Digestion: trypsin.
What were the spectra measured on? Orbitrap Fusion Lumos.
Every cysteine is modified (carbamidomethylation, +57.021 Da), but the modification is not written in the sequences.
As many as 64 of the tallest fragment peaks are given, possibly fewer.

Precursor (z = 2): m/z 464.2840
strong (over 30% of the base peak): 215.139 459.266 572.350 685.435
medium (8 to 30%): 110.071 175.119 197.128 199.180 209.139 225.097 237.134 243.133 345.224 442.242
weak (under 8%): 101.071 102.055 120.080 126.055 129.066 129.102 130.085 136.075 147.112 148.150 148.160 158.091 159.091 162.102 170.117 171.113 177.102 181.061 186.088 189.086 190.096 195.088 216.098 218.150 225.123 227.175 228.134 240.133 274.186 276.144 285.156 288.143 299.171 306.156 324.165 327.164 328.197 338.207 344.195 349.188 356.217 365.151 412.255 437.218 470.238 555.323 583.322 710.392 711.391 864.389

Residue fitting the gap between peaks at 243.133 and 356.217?
gap=113.084; residue=leucine or isoleucine (L/I); residue mass=113.084

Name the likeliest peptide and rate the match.
* EIIINAVR: firm, 99%

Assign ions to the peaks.
572.350 (y5), 685.435 (y6), 459.266 (y4), 215.139 (a2), 243.133 (b2), 175.119 (y1), 199.180 (int II-CO), 345.224 (y3), 442.242 (y4-NH3), 225.123 (b2-H2O), 555.323 (y5-NH3), 299.171 (int INA), 274.186 (y2), 338.207 (b3-H2O), 102.055 (a1), 158.091 (y1-NH3), 227.175 (int II), 285.156 (int NAV), 412.255 (int IINA), 171.113 (int AV), 228.134 (int IN), 186.088 (int NA), 328.197 (y3-NH3), 356.217 (b3)

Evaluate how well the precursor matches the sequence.
Theory gives m/z 464.2847; the error is then -1.6 ppm.

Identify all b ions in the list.
b2 and b3.

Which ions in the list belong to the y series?
y1, y2, y3, y4, y5 and y6.